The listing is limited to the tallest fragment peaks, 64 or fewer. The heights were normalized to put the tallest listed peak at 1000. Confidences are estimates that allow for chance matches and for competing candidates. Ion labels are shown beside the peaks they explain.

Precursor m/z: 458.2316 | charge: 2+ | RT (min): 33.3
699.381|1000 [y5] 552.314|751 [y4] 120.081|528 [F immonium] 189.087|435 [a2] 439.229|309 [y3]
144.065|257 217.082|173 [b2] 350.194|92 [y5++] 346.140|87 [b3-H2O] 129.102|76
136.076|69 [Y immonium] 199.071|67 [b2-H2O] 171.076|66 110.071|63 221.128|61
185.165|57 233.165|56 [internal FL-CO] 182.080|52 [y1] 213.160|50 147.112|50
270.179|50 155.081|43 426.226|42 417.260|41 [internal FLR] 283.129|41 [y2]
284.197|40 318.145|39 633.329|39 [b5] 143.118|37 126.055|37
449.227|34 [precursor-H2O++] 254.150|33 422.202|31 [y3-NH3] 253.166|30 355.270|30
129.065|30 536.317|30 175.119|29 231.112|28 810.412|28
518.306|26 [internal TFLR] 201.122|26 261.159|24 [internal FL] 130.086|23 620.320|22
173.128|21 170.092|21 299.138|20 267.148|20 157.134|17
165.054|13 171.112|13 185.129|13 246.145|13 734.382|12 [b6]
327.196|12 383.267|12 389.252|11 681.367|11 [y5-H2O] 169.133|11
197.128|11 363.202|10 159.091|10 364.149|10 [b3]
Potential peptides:
#1 DTFLRTY	99%
PTMs: none; Formula: C42H62N10O13; Monoisotopic mass: 914.4498 Da; Precursor mass error: -1.2 ppm; Share of listed intensity explained: 72%; Observed mass: 914.449 Da; Specificity: one end was not made by the enzyme; Residues whose order the peaks leave open: D1-T2

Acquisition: For these measurements the instrument was Orbitrap Fusion ETD and fragmentation was done by HCD. No biological sample was used; the peptides were synthesised.